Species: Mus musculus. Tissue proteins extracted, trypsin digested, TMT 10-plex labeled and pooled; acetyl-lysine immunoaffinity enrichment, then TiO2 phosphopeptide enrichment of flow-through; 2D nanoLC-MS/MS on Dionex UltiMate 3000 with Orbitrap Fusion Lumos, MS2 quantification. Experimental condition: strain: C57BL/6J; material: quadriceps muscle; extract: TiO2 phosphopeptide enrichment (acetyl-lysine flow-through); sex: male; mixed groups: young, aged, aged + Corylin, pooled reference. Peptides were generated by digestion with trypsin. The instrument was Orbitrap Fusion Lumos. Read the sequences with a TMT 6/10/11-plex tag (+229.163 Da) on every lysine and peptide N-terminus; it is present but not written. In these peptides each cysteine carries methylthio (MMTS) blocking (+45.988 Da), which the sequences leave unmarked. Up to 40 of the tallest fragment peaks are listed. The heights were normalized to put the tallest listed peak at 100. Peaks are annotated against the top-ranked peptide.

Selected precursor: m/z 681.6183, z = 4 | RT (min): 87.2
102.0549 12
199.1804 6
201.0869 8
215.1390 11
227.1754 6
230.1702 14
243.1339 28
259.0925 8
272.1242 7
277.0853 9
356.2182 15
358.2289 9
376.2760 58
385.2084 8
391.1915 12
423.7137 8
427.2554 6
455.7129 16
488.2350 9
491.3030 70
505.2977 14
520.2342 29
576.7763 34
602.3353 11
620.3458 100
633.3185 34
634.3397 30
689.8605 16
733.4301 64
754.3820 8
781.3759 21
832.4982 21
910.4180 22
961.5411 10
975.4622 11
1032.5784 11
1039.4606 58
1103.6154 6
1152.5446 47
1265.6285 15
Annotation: immonium E 102.0549, internal-LI-CO 199.1804, internal-AQ[Deamidated] 201.0869, internal-EL-CO 215.1390, internal-LI 227.1754, cleaved tag 230.1702, internal-EL 243.1339, internal-EE 259.0925, internal-AAQ[Deamidated] 272.1242, internal-EM[Oxidation] 277.0853, internal-ELI 356.2182, b1 358.2289, y1 376.2760, internal-ELAA 385.2084, internal-LELA 427.2554, y2 491.3030, b2 505.2977, y3-H2O 602.3353, y3 620.3458, b3 634.3397, y4 733.4301, b4 781.3759, y5 832.4982, b5 910.4180, y6 961.5411, b6-CH4SO 975.4622, y7 1032.5784, b6 1039.4606, y8 1103.6154, b7 1152.5446, b8 1265.6285
Best match: QFEM[Oxidation]EELILELAAQ[Deamidated]VLEDK
Estimated confidence: 98%
Alternatives: nothing close
Modifications: oxidation on M4 and deamidation on Q14
Monoisotopic mass: 2722.4392 Da
Precursor mass error: +1.8 ppm
Matched intensity: 81%
Source protein: Calsequestrin-1 (Casq1, O09165)